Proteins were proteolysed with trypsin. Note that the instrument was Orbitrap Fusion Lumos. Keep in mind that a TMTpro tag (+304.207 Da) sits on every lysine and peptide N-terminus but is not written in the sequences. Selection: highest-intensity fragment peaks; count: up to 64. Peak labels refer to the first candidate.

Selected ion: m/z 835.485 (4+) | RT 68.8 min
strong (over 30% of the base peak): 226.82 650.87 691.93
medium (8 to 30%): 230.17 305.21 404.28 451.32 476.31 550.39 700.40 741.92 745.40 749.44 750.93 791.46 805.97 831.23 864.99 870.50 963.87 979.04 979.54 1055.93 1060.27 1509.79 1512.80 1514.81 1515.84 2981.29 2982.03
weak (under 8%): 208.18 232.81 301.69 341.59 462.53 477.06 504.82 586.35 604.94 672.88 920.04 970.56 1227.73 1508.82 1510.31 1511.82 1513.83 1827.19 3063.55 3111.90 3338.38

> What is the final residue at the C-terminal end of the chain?
That is lysine (K).

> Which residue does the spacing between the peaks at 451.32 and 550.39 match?
The interval measures 99.07 and matches valine (V), residue mass 99.07.

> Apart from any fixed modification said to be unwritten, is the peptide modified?
Yes, the peptide is modified: deamidation on N12.

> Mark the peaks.
451.32,y1 +K
550.39,y2 +V
691.93,y7²⁺
749.44,y8²⁺ +N[Deamidated]
805.97,y9²⁺ +I
870.50,y10²⁺ +E
920.04,y11²⁺ +V
970.56,y12²⁺ +T
404.28,b1 +V
476.31,b3²⁺ +KD
504.82,b4²⁺ +G
586.35,b5²⁺ +Y
650.87,b6²⁺ +E
700.40,b7²⁺ +V
750.93,b8²⁺ +T
864.99,b10²⁺ +VE
979.04,b12²⁺ +IN[Deamidated]
741.92,b8-H2O²⁺
791.46,b9-H2O²⁺
831.23,precursor-NH3⁴⁺
305.21,tag ion
979.54,b12²⁺ M+1

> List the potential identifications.
VKDGYEVTVEIN[Deamidated]GKDEVVK
Certainty: secure, 99%
Other candidates: none found

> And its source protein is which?
Dihydrolipoyl dehydrogenase (pdhD, Q6MPR7), residues 244 to 262.